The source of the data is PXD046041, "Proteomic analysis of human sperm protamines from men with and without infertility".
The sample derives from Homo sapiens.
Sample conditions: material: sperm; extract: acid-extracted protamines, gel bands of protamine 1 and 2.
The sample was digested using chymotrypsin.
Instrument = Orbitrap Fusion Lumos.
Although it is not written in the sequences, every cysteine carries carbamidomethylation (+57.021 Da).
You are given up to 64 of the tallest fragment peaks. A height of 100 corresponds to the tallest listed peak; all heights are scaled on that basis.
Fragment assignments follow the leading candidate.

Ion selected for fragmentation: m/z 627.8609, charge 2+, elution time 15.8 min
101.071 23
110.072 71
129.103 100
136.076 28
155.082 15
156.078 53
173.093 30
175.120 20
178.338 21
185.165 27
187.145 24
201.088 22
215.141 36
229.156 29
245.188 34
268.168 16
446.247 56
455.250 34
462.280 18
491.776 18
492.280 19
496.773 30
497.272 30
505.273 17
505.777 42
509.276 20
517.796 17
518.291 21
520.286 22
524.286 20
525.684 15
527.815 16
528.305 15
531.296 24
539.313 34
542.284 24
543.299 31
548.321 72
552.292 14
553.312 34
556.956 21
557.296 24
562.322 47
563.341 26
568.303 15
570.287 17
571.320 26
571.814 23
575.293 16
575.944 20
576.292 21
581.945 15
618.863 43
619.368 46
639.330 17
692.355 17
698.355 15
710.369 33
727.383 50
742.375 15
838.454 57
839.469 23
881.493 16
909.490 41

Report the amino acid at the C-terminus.
Residue: leucine or isoleucine (L/I).

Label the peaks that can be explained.
y2 at 245.188 | y10(2+) at 527.815 | y11(2+) at 563.341 | b2 at 201.088 | b6 at 639.330 | b7 at 710.369 | b8 at 838.454 | b9 at 909.490 | b9(2+) at 455.250 | b10(2+) at 505.777 | b11(2+) at 562.322 | b7-H2O at 692.355 | b9-H2O(2+) at 446.247 | b10-H2O(2+) at 496.773 | b11-H2O(2+) at 553.312 | a2 at 173.093 | prec-H2O(2+) at 618.863 | Q immonium at 101.071 | b10-H2O(2+) M+1 at 497.272 | prec-H2O(2+) M+1 at 619.368

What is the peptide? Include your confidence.
EAPRGQAKATLL 0.99

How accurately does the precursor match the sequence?
With a calculated m/z of 627.8619, the error comes to -1.5 ppm.

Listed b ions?
b2, b6, b7, b8, b9, b10 and b11.